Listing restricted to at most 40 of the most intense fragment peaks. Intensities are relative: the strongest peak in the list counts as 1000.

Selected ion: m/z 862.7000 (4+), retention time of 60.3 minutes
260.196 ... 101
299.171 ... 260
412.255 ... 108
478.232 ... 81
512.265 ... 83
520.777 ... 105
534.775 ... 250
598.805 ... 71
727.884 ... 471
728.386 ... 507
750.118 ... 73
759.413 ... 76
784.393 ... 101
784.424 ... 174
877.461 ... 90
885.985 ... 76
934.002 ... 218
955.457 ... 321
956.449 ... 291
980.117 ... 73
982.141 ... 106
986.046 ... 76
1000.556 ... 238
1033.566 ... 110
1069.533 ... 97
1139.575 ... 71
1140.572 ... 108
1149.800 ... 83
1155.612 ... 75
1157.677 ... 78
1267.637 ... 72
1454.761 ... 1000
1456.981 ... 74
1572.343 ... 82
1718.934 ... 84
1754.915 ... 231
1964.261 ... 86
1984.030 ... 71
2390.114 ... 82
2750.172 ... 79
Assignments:
260.20 → y2+
759.41 → y6+
1000.56 → y8+
1454.76 → y12+
727.88 → y12++
784.42 → y13++
877.46 → y15++
934.00 → y16++
784.39 → b7+
955.46 → b9+
478.23 → b9++
534.78 → b10++
1139.58 → b11+
598.81 → b12++
1267.64 → b13+
299.17 → int NLA
728.39 → y12++ isotope
Peptide matches:
* TNDRPSIGNLAGANSLLN(deam)ALPEEVIQHTFNLK, low, 40%
* something unlisted, low, 60%
Precursor neutral mass: 3446.771 Da

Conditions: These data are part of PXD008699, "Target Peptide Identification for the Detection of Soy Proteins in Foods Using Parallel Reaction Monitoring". The sample was prepared from Glycine max. The study sought target peptides for detecting soy protein in foods such as a cookie matrix using parallel reaction monitoring. Soy ingredients were extracted and digested and analysed by data-dependent discovery LC-MS/MS to find candidate peptides. Sample conditions: material: seed (soy ingredient); extract: Tris-HCl urea DTT PVPP buffer, tryptic digest. Cleaved with trypsin. Instrument: Q Exactive; fragmentation: HCD.